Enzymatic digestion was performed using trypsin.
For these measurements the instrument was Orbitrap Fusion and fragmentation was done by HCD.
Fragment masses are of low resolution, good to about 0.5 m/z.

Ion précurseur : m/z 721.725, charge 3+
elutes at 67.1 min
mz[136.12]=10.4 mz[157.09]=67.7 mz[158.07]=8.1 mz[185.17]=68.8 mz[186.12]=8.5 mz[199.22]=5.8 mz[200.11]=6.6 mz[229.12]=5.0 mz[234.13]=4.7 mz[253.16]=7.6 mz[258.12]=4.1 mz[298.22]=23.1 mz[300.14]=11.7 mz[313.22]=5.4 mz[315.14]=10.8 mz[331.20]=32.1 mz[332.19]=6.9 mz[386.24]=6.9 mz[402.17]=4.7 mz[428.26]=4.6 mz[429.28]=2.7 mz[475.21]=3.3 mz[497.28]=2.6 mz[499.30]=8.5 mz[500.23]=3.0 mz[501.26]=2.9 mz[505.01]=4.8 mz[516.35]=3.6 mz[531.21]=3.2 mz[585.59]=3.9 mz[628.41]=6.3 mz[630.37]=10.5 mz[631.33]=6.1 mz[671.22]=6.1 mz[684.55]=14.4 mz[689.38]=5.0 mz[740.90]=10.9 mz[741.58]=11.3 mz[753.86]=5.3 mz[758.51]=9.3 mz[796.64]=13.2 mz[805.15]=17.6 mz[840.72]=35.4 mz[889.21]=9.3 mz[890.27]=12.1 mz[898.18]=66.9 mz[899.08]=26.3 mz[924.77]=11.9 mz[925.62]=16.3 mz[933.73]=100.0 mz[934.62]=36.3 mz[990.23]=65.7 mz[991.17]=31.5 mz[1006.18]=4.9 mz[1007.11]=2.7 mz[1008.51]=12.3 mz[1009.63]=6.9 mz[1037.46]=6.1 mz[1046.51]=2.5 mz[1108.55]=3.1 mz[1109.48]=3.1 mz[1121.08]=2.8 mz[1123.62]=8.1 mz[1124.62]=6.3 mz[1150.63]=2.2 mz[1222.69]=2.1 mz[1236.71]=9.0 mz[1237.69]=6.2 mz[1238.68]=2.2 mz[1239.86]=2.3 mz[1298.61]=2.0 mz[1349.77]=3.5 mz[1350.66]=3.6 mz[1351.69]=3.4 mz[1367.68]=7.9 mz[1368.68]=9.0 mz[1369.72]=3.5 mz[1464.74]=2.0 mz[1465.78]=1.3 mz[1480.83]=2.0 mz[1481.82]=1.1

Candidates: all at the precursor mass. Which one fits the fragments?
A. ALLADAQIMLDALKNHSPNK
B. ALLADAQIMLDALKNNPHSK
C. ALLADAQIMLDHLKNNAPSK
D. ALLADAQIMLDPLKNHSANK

C

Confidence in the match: secure
What each peak is:
234.13  y2
331.20  y3
402.17  y4
516.35  y5
630.37  y6
758.51  y7
1008.51  y9
505.01  y9 2+
1123.62  y10
1236.71  y11
1367.68  y12
684.55  y12 2+
1480.83  y13
740.90  y13 2+
805.15  y14 2+
840.72  y15 2+
898.18  y16 2+
933.73  y17 2+
990.23  y18 2+
1046.51  y19 2+
185.17  b2
298.22  b3
313.22  y3-H2O
499.30  y5-NH3
1349.77  y12-H2O
889.21  y16-H2O 2+
157.09  a2
796.64  b8 or y14-NH3 2+
500.23  y5-NH3 13C
1009.63  y9 13C
1124.62  y10 13C
1237.69  y11 13C
1481.82  y13 13C